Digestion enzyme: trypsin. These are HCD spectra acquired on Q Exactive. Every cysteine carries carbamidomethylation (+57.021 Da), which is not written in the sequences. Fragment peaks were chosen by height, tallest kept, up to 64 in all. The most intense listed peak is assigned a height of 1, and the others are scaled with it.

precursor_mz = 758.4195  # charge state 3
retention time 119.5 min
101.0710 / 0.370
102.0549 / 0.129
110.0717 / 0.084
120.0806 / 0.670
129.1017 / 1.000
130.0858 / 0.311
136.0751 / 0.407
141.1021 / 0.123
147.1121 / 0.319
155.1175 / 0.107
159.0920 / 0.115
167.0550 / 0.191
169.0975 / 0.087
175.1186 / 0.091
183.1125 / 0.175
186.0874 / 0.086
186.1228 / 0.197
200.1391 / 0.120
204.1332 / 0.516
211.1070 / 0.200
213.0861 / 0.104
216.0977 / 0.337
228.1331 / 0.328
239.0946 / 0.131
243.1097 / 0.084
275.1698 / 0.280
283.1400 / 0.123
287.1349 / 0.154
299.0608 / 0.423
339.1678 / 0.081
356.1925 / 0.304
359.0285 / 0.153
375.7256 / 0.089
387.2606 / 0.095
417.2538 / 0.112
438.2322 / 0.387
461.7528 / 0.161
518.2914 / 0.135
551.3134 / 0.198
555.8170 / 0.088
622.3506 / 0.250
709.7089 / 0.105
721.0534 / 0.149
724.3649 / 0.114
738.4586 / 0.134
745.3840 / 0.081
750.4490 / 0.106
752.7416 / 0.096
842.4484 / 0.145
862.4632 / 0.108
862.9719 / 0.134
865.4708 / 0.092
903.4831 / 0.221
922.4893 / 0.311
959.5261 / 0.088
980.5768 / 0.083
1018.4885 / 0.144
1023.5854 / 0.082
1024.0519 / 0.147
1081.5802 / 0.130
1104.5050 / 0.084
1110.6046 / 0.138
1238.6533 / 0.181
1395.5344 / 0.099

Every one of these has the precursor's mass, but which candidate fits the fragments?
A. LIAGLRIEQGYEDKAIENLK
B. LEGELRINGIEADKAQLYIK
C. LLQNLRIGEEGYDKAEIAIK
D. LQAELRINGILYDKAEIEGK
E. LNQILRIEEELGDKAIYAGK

LNQILRIEEELGDKAIYAGK, labeled E. b and y ions with a match: 3 for A, 1 for B, 3 for C, 2 for D and 18 for E.

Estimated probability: 0.99
Peaks accounted for: [(147.1121, "y1+ +K"), (204.1332, "y2+ +G"), (275.1698, "y3+ +A"), (438.2322, "y4+ +Y"), (551.3134, "y5+ +I"), (622.3506, "y6+ +A"), (750.4490, "y7+ +K"), (375.7256, "y7++"), (865.4708, "y8+ +D"), (922.4893, "y9+ +G"), (461.7528, "y9++"), (518.2914, "y10++ +L"), (959.5261, "y17++"), (228.1331, "b2+ +LN"), (356.1925, "b3+ +Q"), (738.4586, "b6+ +ILR"), (980.5768, "b8+ +IE"), (1238.6533, "b10+ +EE"), (129.1017, "y1-H2O+"), (130.0858, "y1-NH3+"), (186.1228, "y2-H2O+"), (211.1070, "b2-NH3+"), (339.1678, "b3-NH3+"), (200.1391, "a2+"), (752.7416, "precursor-NH3+++"), (243.1097, "int. NQ"), (101.0710, "Imm-Q"), (102.0549, "Imm-E"), (136.0751, "Imm-Y")]